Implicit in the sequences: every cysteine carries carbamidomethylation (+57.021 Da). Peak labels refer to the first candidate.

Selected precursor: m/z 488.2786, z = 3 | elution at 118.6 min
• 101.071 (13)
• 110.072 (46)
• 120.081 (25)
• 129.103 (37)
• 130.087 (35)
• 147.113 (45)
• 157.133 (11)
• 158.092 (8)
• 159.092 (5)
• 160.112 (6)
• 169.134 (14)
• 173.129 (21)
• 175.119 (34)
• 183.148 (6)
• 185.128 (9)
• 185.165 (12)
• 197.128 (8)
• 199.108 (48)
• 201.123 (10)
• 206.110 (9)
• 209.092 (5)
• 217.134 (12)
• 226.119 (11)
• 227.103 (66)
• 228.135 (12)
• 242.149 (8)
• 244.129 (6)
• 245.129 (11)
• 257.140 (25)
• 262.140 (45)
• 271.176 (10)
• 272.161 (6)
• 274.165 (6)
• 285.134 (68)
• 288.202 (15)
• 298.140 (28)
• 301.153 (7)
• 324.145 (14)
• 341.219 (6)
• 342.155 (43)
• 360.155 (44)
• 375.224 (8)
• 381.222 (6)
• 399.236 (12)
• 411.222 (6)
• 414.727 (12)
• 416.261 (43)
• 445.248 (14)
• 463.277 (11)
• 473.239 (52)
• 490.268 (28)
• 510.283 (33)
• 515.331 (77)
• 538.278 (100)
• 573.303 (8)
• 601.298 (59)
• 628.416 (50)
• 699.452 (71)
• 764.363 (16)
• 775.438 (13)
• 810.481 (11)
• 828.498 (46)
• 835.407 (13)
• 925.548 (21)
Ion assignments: b5 (538.278) | y4 (515.331) | y6 (699.452) | b2 (285.134) | int. PE (227.103) | y5 (628.416) | int. PE-CO (199.108) | y7 (828.498) | Imm-H (110.072) | y3 (416.261) | b3 (342.155) | y1 (175.119) | a5 (510.283) | int. PEA (298.140) | Imm-F (120.081) | a2 (257.140) | y8 (925.548) | b7 (764.363) | y2 (288.202) | b3-H2O (324.145) | int. PV-CO (169.134) | Imm-Q (101.071) | b8 (835.407) | int. VQ (228.135) | y3-NH3 (399.236) | y7-H2O (810.481) | y8++ (463.277) | int. AL-CO (157.133) | y2-NH3 (271.176) | int. AL (185.128) | int. QI (242.149) | int. PV (197.128) | y1-NH3 (158.092) | int. PEAL (411.222) | int. LVQ (341.219) | int. PE-H2O (209.092)
Likeliest peptide: HFGPVPEALVQIR (99%)
PTMs: none
Elemental formula: C68H107N19O17
Theoretical neutral mass: 1461.8092 Da
Error: +3.2 ppm
Bonds covered: 10 of 12
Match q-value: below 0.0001
Precursor neutral mass: 1461.814 Da

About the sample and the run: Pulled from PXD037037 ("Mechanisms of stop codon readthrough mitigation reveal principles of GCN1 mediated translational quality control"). Species in the dataset: Caenorhabditis elegans and Homo sapiens. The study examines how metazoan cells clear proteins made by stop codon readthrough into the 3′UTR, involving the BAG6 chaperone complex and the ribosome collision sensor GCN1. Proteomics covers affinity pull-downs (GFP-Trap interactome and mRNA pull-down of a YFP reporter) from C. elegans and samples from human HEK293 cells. Proteins were proteolysed with trypsin. Fragment spectra were generated by HCD and measured on Q Exactive HF.